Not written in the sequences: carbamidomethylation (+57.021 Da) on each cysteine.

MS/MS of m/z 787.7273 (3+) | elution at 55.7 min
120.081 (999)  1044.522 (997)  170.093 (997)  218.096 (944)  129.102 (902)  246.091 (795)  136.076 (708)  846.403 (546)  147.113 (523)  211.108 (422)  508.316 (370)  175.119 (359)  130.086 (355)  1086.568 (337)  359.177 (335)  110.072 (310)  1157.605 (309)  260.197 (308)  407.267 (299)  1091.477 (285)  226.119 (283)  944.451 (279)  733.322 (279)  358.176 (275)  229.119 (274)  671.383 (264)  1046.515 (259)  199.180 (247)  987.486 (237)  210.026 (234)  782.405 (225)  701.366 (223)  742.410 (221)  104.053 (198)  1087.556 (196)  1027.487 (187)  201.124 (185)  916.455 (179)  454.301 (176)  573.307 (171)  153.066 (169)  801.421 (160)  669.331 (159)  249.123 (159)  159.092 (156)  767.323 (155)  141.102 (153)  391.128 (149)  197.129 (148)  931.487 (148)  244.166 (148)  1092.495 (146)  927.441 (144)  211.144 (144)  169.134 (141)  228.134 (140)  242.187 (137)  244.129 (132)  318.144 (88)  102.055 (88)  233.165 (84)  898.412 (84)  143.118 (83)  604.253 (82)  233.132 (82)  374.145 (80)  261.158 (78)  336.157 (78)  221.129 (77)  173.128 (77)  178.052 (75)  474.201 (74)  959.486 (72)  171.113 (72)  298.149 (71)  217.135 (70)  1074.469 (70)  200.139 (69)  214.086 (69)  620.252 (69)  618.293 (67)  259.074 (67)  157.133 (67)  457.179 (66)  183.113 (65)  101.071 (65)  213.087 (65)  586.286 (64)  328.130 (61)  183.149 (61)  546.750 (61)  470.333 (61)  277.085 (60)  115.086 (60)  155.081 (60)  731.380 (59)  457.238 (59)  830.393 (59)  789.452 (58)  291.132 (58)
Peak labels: 147.113 [y1]; 260.197 [y2]; 407.267 [y3]; 508.316 [y4]; 671.383 [y5]; 742.410 [y6]; 987.486 [y9]; 1044.522 [y10]; 1157.605 [y11]; 246.091 [b2]; 359.177 [b3]; 474.201 [b4]; 701.366 [b6]; 944.451 [b8]; 1091.477 [b9]; 927.441 [b17(2+)]; 129.102 [y1-H2O]; 130.086 [y1-NH3]; 242.187 [y2-H2O]; 1027.487 [y10-NH3]; 457.179 [b4-NH3]; 1074.469 [b9-NH3]; 218.096 [a2]; 916.455 [a8]; 143.118 [internal IG-CO]; 171.113 [internal IG]; 201.124 [internal LD-CO]; 221.129 [internal TF-CO]; 228.134 [internal IGG]; 229.119 [internal LD]; 233.165 [internal FL-CO]; 244.129 [internal DK]; 249.123 [internal TF]; 259.074 [internal EM[Oxidation]-H2O]; 261.158 [internal FL]; 277.085 [internal EM[Oxidation]]; 318.144 [internal AYT-H2O]; 336.157 [internal AYT]; 391.128 [internal NEM[Oxidation]]; 457.238 [internal DKVN]; 102.055 [Imm-E]; 104.053 [Imm-M]; 120.081 [Imm-F]; 136.076 [Imm-Y]
Leading candidate: NMLDKVNEM[Oxidation]IIGGGMAYTFLK
Conf.: near certain
Molecular formula: C104H169N25O31S3
Precursor error: +0.9 ppm
Cleavages seen: 15 of 20
Source protein: Phosphoglycerate kinase 2 (PGK2, P07205)
Protein positions: 226-246
Neutral mass: 2360.160 Da
Residues whose order the peaks leave open: N1-M2, K5-V6, N7-E8, G13-M15

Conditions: The origin of the sample is Homo sapiens. The sample: material: ejaculated spermatozoa. Proteins were cut into peptides with trypsin. Ion dissociation was performed by HCD.